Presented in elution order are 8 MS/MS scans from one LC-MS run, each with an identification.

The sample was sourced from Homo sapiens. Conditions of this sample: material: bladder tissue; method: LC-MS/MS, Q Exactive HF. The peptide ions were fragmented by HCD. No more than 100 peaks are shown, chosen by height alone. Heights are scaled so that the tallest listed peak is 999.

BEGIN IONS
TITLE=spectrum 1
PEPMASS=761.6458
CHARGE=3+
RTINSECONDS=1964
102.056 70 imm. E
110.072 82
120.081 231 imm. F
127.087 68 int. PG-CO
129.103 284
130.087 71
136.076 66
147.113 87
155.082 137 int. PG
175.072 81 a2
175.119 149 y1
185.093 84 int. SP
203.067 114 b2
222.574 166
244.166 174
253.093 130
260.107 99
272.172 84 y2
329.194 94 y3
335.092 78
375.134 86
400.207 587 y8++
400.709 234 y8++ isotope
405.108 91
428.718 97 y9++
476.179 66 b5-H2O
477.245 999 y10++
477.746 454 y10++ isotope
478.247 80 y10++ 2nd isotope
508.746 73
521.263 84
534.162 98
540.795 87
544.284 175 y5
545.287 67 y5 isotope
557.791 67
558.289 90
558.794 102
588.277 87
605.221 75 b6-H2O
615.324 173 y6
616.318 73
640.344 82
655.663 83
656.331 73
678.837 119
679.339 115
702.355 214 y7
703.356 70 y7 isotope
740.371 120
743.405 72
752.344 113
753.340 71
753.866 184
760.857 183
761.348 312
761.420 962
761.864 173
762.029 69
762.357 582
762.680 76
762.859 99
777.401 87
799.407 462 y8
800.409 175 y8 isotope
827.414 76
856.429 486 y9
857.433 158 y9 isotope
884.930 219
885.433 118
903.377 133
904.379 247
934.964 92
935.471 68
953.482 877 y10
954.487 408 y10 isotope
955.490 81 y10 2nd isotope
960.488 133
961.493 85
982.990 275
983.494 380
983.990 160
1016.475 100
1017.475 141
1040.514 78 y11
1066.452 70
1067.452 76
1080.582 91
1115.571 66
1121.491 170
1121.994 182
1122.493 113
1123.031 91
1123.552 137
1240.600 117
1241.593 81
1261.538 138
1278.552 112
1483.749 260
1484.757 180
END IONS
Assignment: SDFGSESGGC(cam)GDSSPGPSASQGPR, 0.99
Chemical formula: C89H135N29O40S | Mass error: +0.6 ppm | Source protein: Serine/threonine-protein kinase Nek9 (NEK9, Q8TD19) | Stretches of unproven order: S1-D2, F3-S13, S20-Q21

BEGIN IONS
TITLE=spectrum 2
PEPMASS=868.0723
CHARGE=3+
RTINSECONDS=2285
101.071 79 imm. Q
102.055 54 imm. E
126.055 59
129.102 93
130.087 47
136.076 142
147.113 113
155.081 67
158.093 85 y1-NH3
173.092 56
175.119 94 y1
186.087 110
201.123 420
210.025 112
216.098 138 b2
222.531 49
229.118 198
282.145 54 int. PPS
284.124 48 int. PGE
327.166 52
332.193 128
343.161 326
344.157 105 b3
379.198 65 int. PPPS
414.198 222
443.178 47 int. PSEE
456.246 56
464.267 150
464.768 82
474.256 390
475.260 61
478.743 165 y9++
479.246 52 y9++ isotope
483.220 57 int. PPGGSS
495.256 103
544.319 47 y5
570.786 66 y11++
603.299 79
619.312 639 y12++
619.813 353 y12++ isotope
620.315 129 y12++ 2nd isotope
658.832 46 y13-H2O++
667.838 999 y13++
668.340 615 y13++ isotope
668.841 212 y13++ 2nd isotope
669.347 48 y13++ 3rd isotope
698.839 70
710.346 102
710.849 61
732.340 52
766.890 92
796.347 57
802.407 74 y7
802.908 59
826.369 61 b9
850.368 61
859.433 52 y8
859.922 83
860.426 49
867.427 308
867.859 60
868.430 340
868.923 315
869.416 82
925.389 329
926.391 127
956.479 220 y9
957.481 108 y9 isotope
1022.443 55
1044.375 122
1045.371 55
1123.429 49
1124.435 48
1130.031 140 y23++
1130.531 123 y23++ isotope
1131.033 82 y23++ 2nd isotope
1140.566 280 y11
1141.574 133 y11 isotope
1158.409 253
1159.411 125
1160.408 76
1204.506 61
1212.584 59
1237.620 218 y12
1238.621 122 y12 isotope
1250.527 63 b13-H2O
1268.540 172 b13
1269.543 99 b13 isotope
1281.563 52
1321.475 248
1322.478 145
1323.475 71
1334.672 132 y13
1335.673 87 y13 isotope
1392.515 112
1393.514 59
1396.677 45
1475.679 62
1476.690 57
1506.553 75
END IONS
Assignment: SQQPPGGSSPSEEPPPSPGEEAGLQR, 0.99
Chemical formula: C108H168N32O43 | Mass error: +0.3 ppm | Source protein: EH domain-binding protein 1-like protein 1 (EHBP1L1, Q8N3D4) | Stretches of unproven order: S1-Q2, P4-S9, P10-E13, P16-S17, A22-Q25

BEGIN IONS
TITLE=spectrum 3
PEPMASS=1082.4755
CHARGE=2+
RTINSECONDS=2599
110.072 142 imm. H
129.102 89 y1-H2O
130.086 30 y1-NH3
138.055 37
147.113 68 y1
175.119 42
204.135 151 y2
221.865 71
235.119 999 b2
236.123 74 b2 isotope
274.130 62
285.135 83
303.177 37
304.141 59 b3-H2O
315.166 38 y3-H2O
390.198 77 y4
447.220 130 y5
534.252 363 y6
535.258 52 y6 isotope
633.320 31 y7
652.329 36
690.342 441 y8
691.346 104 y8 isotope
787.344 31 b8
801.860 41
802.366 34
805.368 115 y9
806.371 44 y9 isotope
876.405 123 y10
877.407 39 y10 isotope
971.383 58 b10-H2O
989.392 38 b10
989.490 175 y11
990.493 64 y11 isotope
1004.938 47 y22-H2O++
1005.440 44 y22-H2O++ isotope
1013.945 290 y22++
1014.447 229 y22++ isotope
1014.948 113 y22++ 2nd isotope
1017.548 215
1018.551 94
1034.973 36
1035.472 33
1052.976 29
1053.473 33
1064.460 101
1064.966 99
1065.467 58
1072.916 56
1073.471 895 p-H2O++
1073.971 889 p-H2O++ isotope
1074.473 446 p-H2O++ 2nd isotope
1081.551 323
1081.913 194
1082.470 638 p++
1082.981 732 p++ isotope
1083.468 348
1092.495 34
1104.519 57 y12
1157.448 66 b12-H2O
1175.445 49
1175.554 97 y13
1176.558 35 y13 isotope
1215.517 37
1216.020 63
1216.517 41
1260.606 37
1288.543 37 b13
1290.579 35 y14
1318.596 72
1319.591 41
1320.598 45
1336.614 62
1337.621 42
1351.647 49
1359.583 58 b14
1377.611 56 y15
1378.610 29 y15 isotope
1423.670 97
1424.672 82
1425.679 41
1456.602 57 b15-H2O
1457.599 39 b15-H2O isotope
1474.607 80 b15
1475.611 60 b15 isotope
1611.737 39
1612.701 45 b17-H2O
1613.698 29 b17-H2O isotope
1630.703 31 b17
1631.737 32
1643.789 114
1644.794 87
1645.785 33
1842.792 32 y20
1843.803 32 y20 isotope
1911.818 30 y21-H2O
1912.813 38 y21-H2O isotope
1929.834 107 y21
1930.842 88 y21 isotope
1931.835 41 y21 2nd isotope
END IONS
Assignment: HPSSSGSFSDADLADGVSGGEGK, 0.99
Chemical formula: C88H134N26O38 | Mass error: +0.6 ppm | Source protein: CD99 antigen (CD99, P14209) | Stretches of unproven order: S4-F8, G20-E21

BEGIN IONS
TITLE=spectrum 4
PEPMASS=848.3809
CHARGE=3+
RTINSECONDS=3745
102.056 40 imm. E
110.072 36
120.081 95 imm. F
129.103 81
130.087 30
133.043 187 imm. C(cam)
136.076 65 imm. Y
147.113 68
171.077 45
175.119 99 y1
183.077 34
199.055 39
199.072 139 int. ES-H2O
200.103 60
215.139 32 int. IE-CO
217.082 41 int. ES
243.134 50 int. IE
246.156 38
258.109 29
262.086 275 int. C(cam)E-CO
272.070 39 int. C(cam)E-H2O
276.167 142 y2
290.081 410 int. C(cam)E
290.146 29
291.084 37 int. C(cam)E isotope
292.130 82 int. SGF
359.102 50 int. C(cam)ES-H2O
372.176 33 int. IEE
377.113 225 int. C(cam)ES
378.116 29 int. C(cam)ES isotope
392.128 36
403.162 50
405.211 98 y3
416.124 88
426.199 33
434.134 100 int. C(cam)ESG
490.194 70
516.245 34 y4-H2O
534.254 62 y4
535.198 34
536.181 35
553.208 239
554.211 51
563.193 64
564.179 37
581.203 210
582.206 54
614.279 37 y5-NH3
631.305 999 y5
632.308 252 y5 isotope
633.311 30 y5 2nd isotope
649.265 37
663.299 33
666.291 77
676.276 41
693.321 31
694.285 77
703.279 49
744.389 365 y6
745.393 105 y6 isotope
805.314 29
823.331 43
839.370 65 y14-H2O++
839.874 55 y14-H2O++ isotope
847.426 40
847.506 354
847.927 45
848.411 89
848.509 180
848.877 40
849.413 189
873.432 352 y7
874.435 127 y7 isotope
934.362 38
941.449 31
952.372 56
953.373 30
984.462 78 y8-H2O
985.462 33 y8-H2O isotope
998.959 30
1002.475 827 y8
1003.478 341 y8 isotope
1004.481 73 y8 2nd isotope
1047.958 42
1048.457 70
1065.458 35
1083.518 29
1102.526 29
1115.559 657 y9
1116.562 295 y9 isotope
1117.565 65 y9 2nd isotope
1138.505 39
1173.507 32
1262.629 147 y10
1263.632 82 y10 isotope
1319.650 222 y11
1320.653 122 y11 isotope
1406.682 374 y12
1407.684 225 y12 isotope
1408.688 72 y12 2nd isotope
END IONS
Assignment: (carb)-DYIC(cam)PRC(cam)ESGFIEELPEETR, 0.99
Chemical formula: C107H163N29O39S2 | Mass error: +4.1 ppm | Source protein: E3 ubiquitin-protein ligase RNF126 (RNF126, Q9BV68) | Stretches of unproven order: D1-E8

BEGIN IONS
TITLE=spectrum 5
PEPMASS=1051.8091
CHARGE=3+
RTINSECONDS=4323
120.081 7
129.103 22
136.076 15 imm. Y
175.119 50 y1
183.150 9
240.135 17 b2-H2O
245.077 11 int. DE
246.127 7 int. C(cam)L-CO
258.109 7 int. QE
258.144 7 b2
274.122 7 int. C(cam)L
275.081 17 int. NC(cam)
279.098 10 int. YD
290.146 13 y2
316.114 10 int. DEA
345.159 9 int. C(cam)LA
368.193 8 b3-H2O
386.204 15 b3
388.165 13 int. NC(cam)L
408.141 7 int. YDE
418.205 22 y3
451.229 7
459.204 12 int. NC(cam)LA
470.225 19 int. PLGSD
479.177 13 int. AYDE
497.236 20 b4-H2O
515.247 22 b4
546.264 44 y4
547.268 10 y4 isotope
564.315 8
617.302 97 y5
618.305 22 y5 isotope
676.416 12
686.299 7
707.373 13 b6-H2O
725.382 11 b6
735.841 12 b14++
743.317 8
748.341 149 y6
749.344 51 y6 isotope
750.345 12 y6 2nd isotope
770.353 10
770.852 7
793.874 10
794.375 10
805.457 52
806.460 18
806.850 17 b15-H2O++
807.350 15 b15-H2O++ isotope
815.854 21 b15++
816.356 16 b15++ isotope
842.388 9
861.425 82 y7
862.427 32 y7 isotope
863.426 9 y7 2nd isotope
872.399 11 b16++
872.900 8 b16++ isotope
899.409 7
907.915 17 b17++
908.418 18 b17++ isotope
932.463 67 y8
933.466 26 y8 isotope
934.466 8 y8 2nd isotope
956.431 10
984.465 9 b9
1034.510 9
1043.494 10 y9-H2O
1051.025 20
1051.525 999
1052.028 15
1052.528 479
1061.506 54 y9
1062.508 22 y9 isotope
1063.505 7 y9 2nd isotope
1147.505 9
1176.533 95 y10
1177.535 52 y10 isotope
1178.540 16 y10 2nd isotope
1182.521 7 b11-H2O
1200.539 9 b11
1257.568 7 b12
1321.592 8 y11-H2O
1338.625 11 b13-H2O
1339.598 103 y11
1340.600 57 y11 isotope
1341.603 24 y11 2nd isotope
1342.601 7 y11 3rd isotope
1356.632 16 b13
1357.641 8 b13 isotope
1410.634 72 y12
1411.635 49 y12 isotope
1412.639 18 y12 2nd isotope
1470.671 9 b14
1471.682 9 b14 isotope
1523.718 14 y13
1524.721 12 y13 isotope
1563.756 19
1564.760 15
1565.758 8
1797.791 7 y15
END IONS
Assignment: Q(deam)KQEPLGSDSEGVNC(cam)LAYDEAIMAQQDR, 0.99
Chemical formula: C129H205N37O51S2 | Mass error: +0.9 ppm | Source protein: Ubiquitin thioesterase OTUB1 (OTUB1, Q96FW1) | Stretches of unproven order: Q1-K2, P5-L6, G7-D9, S10-E11

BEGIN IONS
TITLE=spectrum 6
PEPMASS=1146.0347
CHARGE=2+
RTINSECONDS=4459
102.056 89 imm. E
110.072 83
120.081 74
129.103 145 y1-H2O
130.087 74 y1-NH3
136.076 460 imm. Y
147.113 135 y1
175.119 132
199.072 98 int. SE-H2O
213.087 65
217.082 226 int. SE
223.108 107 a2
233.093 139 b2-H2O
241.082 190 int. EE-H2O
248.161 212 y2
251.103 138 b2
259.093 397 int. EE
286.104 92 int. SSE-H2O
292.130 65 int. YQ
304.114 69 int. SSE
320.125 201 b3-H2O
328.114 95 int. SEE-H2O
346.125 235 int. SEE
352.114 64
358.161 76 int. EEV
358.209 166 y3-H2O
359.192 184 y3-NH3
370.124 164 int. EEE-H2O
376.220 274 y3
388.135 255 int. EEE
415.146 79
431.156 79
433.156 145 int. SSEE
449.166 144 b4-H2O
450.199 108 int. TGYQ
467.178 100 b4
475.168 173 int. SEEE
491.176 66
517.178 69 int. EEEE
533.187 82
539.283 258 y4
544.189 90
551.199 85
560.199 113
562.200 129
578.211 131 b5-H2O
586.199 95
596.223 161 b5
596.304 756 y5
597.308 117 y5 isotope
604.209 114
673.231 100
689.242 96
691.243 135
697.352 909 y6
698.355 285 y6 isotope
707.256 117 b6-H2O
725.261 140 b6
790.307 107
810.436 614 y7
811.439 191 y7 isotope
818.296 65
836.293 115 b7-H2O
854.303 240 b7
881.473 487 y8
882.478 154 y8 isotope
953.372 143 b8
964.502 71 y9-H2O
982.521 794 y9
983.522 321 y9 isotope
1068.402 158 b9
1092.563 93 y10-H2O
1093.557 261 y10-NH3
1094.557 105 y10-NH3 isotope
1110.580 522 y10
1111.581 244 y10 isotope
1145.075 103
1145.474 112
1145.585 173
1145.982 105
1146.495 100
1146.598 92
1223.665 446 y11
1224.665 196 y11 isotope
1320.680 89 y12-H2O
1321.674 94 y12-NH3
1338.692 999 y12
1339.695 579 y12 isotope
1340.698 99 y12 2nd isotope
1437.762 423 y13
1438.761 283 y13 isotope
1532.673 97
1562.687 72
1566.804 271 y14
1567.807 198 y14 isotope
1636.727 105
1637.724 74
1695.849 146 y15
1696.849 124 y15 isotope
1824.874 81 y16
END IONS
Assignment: YSSEEEEVDLQTALTGYQTK, 0.99
Chemical formula: C98H151N23O40 | Mass error: +2.6 ppm | Source protein: Probable ATP-dependent RNA helicase DDX46 (DDX46, Q7L014) | Stretches of unproven order: Y1-S2, S3-E4

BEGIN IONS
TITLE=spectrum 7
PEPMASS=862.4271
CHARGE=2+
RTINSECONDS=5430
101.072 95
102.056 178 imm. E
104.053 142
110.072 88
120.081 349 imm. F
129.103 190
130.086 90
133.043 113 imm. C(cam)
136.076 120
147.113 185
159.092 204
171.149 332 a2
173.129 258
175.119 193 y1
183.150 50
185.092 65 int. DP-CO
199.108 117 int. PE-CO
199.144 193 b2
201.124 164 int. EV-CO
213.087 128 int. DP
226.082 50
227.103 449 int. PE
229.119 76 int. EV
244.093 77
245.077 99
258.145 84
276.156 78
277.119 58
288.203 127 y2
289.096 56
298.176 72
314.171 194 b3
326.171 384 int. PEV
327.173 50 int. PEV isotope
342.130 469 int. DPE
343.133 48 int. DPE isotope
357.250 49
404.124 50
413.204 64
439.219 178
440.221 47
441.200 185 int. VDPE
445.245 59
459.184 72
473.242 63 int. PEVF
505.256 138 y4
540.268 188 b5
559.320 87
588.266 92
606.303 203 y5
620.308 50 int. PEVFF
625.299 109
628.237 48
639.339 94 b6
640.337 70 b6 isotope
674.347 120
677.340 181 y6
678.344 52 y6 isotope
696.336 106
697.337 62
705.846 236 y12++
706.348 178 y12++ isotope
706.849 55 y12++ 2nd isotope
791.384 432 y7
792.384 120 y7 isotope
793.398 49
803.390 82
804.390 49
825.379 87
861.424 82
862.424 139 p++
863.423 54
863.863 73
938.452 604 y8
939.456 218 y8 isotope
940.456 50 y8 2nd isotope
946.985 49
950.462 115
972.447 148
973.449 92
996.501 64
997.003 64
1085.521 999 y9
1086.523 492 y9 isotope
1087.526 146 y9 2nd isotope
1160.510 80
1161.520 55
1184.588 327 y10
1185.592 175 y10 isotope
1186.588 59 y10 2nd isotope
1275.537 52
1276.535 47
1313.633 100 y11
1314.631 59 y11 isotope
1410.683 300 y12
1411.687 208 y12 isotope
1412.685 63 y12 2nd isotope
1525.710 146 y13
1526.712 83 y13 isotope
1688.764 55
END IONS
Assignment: VVDPEVFFNATGC(cam)LR, 0.99
Chemical formula: C77H118N20O23S | Mass error: -0.2 ppm | Source protein: Plakophilin-1 (PKP1, Q13835) | Stretches of unproven order: G12-C13

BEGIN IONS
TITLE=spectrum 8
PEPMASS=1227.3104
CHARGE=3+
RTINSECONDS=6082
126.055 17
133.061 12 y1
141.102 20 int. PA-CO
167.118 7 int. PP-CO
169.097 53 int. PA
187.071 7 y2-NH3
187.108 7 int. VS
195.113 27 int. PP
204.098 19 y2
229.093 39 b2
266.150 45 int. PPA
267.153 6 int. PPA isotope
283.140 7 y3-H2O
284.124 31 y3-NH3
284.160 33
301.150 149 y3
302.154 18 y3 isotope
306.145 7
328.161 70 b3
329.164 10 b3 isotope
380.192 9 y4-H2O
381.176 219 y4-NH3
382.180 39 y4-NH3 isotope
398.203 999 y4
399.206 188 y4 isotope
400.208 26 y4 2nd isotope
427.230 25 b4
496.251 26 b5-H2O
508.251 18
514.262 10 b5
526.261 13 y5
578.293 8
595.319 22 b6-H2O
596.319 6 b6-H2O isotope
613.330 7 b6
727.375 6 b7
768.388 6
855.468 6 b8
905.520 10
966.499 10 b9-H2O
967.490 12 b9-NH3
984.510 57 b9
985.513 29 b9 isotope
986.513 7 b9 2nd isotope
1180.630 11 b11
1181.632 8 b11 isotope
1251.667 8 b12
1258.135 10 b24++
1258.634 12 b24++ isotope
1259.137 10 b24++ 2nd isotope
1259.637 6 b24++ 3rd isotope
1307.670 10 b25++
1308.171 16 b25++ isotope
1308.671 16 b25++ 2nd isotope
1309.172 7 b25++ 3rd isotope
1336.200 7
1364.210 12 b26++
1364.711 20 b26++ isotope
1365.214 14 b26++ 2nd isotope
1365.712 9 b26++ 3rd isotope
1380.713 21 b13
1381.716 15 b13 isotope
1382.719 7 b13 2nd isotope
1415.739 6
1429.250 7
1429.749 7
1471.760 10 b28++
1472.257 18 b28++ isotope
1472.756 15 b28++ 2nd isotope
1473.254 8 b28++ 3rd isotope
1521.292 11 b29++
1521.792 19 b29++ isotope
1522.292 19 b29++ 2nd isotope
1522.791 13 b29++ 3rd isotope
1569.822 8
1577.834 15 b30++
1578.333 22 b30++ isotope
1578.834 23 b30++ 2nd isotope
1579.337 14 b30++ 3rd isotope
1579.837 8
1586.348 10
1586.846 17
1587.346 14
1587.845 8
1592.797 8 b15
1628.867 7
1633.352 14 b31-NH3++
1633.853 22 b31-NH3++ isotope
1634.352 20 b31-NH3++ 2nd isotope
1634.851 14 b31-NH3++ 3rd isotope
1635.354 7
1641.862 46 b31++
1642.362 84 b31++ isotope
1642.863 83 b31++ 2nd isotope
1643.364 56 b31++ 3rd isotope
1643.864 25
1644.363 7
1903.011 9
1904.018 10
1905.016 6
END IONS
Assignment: NNVVSVNKEPVAEPDIMATNGVVHVITNVLQPPAN, 0.90
Chemical formula: C160H263N45O52S | Mass error: +1.5 ppm | Source protein: Transforming growth factor-beta-induced protein ig-h3 (TGFBI, Q15582) | Stretches of unproven order: P10-V11, P14-D15, I16-H24, T27-N28